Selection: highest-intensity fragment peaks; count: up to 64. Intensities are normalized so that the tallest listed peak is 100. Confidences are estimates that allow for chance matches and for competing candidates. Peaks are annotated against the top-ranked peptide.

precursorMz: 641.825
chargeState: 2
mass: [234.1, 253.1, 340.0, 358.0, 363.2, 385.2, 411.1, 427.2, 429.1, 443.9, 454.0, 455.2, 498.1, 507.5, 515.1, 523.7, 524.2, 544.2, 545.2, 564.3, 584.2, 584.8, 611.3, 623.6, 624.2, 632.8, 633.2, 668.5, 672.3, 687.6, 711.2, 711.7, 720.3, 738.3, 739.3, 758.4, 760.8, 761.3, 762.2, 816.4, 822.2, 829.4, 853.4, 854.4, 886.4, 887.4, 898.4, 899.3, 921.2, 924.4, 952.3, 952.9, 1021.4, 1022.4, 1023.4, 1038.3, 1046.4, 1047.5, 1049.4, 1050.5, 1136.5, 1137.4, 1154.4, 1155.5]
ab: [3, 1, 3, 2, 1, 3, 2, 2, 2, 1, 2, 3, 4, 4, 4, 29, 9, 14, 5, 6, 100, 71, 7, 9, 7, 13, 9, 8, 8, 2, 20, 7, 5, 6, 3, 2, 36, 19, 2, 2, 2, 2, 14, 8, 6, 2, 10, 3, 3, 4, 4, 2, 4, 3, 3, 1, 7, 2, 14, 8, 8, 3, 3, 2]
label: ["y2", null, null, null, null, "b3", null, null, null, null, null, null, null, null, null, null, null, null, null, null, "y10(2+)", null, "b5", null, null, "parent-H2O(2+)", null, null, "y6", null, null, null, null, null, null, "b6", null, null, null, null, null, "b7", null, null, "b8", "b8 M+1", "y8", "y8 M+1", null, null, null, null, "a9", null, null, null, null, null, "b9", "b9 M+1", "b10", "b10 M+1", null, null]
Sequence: DLRPEFAGYSK
Confidence: 99%
PTMs: none
Calculated monoisotopic mass: 1281.6354 Da
Intensity explained: 35%
Backbone bonds with an ion: 8 of 10
Organism: Saccharomyces cerevisiae
Termini: one end was not made by the enzyme
Stretches of unproven order: L2-R3, P4-E5

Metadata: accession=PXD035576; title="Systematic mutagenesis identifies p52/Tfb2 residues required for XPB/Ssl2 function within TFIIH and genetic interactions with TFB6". The sample was sourced from Saccharomyces cerevisiae. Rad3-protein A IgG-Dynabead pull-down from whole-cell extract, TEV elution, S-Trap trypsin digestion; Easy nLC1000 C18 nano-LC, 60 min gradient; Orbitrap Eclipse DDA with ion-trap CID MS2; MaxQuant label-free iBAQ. Experimental condition: material: Rad3-protein A immunoprecipitate (TFIIH) from whole-cell extract; medium: CSM minus leucine; extract: IgG pull-down, TEV elution, trypsin digest. Digestion enzyme: trypsin. Spectra from Orbitrap Eclipse. Low-resolution MS/MS; allow 0.5 m/z on fragment masses.